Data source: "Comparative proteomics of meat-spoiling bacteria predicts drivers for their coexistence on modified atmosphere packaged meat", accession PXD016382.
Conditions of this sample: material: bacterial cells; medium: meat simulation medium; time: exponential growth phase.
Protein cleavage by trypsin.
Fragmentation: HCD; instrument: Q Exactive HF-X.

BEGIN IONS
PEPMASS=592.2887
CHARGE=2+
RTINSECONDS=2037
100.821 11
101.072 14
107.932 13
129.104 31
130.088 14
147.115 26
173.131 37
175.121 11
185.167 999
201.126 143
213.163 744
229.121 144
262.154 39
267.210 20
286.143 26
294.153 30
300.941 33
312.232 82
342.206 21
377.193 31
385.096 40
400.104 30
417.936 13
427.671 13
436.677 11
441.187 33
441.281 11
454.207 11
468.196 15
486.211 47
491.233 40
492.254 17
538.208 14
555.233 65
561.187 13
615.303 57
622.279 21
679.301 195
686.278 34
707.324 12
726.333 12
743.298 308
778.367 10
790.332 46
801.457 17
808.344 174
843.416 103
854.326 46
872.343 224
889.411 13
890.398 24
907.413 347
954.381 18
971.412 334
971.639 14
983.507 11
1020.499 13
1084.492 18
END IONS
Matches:
1. VIVEGMNM[Oxidation]M[Oxidation]K	99%
PTMs: oxidation on M8 and oxidation on M9
Theoretical neutral mass: 1182.5447 Da
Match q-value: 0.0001
Protein match: Large ribosomal subunit protein uL24 (rplX, A0AAW9K5I3)
Taxon: Carnobacterium maltaromaticum
Labelled peaks:
  129.104 y1-18
  130.088 y1-17
  147.115 y1
  185.167 a2
  201.126 int. VE-28
  213.163 b2
  229.121 int. VE
  286.143 int. VEG
  294.153 y2
  312.232 b3
  342.206 int. IVE
  377.193 y3-64
  427.671 y7-18^2
  436.677 y7^2
  441.187 y3
  441.281 b4
  454.207 y8-64^2
  486.211 y8^2
  491.233 y4-64
  538.208 y4-17
  555.233 y4
  622.279 y5-64
  679.301 y6-64
  686.278 y5
  743.298 y6
  808.344 y7-64
  854.326 y7-18
  872.343 y7
  907.413 y8-64
  954.381 y8-17
  971.412 y8
  1020.499 y9-64
  1084.492 y9